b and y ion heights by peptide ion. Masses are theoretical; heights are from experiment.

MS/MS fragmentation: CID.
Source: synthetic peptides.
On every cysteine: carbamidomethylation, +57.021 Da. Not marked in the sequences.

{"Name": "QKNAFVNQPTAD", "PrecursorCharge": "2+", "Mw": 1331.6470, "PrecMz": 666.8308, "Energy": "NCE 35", "peakList": [[205.082, 2.0, "y2"], [257.161, 1.0, "b2"], [306.130, 3.0, "y3"], [371.204, 2.0, "b3"], [403.182, 100.0, "y4"], [442.241, 5.0, "b4"], [465.743, 3.0, "b8^2"], [514.270, 7.0, "b9^2"], [531.241, 25.0, "y5"], [564.793, 8.0, "b10^2"], [589.309, 16.0, "b5"], [600.312, 47.0, "b11^2"], [602.801, 3.0, "y11^2"], [645.284, 59.0, "y6"], [688.378, 23.0, "b6"], [744.352, 48.0, "y7"], [802.421, 17.0, "b7"], [891.421, 22.0, "y8"], [930.479, 53.0, "b8"], [962.458, 5.0, "y9"], [1076.501, 11.0, "y10"], [1128.580, 2.0, "b10"]]}

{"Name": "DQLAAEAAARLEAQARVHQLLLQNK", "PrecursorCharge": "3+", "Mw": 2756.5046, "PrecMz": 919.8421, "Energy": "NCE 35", "peakList": [[261.156, 1.0, "y2"], [357.177, 6.0, "b3"], [389.214, 3.0, "y3"], [428.214, 2.0, "b4"], [428.766, 3.0, "y7^2"], [499.251, 1.0, "b5"], [502.298, 8.0, "y4"], [555.799, 1.0, "b11^2"], [615.382, 6.0, "y5"], [620.320, 2.0, "b12^2"], [624.880, 2.0, "y10^2"], [628.294, 3.0, "b6"], [655.839, 2.0, "b13^2"], [660.399, 1.0, "y11^2"], [699.331, 1.0, "b7"], [724.428, 2.0, "y12^2"], [728.466, 7.0, "y6"], [755.386, 2.0, "b15^2"], [759.947, 21.0, "y13^2"], [770.368, 4.0, "b8"], [824.468, 4.0, "y14^2"], [833.437, 33.0, "b16^2"], [841.405, 4.0, "b9"], [856.525, 7.0, "y7"], [881.010, 5.0, "y15^2"], [882.971, 17.0, "b17^2"], [951.501, 35.0, "b18^2"], [959.061, 3.0, "y16^2"], [993.584, 8.0, "y8"], [994.579, 7.0, "y17^2"], [997.506, 2.0, "b10"], [1015.530, 27.0, "b19^2"], [1030.098, 6.0, "y18^2"], [1065.616, 15.0, "y19^2"], [1072.072, 40.0, "b20^2"], [1092.652, 6.0, "y9"], [1110.590, 3.0, "b11"], [1128.614, 91.0, "b21^2"], [1130.138, 35.0, "y20^2"], [1165.656, 18.0, "y21^2"], [1185.156, 100.0, "b22^2"], [1201.175, 32.0, "y22^2"], [1239.633, 15.0, "b12"], [1249.185, 87.0, "b23^2"], [1257.717, 15.0, "y23^2"], [1306.207, 20.0, "b24^2"]]}

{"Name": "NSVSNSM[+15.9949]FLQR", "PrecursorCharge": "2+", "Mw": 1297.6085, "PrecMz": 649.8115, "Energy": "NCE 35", "peakList": [[202.082, 4.8, "b2"], [301.151, 27.0, "b3"], [303.178, 15.9, "y2"], [388.183, 6.3, "b4"], [399.202, 1.6, "y6^2"], [416.262, 19.0, "y3"], [456.224, 1.6, "y7^2"], [499.740, 6.3, "y8^2"], [502.226, 4.8, "b5"], [549.274, 42.8, "y9^2"], [563.330, 22.2, "y4"], [589.258, 6.3, "b6"], [592.790, 12.7, "y10^2"], [710.365, 15.9, "y5"], [736.293, 9.5, "b7"], [797.397, 25.4, "y6"], [883.361, 20.6, "b8"], [911.440, 27.0, "y7"], [996.445, 7.9, "b9"], [998.472, 100.0, "y8"], [1097.541, 11.1, "y9"], [1124.504, 12.7, "b10"]]}

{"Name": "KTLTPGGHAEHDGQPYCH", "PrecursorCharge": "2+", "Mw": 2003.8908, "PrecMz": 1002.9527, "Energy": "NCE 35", "peakList": [[316.107, 8.0, "y2"], [444.282, 13.0, "b4"], [479.171, 3.0, "y3"], [496.762, 1.0, "b10^2"], [576.224, 62.0, "y4"], [607.238, 2.0, "y10^2"], [675.768, 3.0, "y11^2"], [704.282, 2.0, "y5"], [715.345, 2.0, "b14^2"], [732.789, 3.0, "y13^2"], [761.304, 89.0, "y6"], [763.871, 4.0, "b15^2"], [781.315, 24.0, "y14^2"], [792.436, 8.0, "b8"], [831.839, 12.0, "y15^2"], [845.403, 17.0, "b16^2"], [863.473, 8.0, "b9"], [876.331, 20.0, "y7"], [888.381, 17.0, "y16^2"], [925.418, 72.0, "b17^2"], [938.905, 35.0, "y17^2"], [992.516, 17.0, "b10"], [1013.389, 25.0, "y8"], [1129.575, 15.0, "b11"], [1142.432, 11.0, "y9"], [1213.469, 14.0, "y10"], [1244.602, 100.0, "b12"], [1301.623, 12.0, "b13"], [1350.528, 9.0, "y11"], [1407.549, 6.0, "y12"], [1429.682, 78.0, "b14"], [1464.571, 6.0, "y13"], [1526.735, 7.0, "b15"], [1561.624, 63.0, "y14"], [1662.671, 2.0, "y15"], [1689.798, 10.0, "b16"], [1849.829, 3.0, "b17"]]}